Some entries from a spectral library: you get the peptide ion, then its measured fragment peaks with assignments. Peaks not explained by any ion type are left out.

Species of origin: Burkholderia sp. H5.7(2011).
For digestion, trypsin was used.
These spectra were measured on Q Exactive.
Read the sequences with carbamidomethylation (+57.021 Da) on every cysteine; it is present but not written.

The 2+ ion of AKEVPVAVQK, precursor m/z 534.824
1. 84.081  24 = imm. K-NH3
2. 101.071  3 = imm. Q
3. 129.102  100 = y1-H2O
4. 130.086  3 = y1-NH3
5. 147.113  5 = y1
6. 169.133  1 = int VP-CO
7. 171.113  1 = int VA
8. 183.112  5 = b2-NH3
9. 197.128  3 = int VP
10. 200.139  29 = b2
11. 228.134  3 = int VQ
12. 257.159  5 = y2-H2O
13. 258.144  10 = y2-NH3
14. 268.165  9 = int PVA
15. 275.171  12 = y2
16. 299.171  1 = int AVQ
17. 303.679  1 = b6-H2O^2
18. 311.170  8 = b3-H2O
19. 321.199  1 = y6^2
20. 329.181  18 = b3
21. 339.199  1 = b7-H2O^2
22. 357.212  6 = y3-NH3
23. 367.234  11 = int VPVA
24. 374.238  11 = y3
25. 400.254  7 = a4
26. 410.238  1 = b4-H2O
27. 428.249  13 = b4
28. 445.277  11 = y4
29. 495.293  7 = int PVAVQ
30. 499.303  7 = y9^2
31. 544.342  2 = y5
32. 624.369  3 = b6
33. 641.397  80 = y6
34. 695.402  4 = b7
35. 740.466  18 = y7
36. 851.499  4 = y8-H2O
37. 869.508  29 = y8
Probability correct: 99%

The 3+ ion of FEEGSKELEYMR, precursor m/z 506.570
1. 120.081  100 = imm. F
2. 136.075  4 = imm. Y
3. 175.119  16 = y1
4. 216.134  6 = int SK
5. 249.123  34 = a2
6. 277.117  11 = b2
7. 306.159  2 = y2
8. 469.221  12 = y3
9. 484.749  2 = y7^2
10. 556.767  2 = y9^2
11. 598.261  13 = y4
12. 612.292  7 = y10-H2O^2
13. 612.790  18 = y10-NH3^2
14. 621.290  2 = y10^2
15. 676.802  4 = y11-H2O^2
16. 677.316  10 = y11-NH3^2
17. 711.346  18 = y5
18. 822.382  2 = y6-H2O
19. 840.396  18 = y6
Probability correct: 99%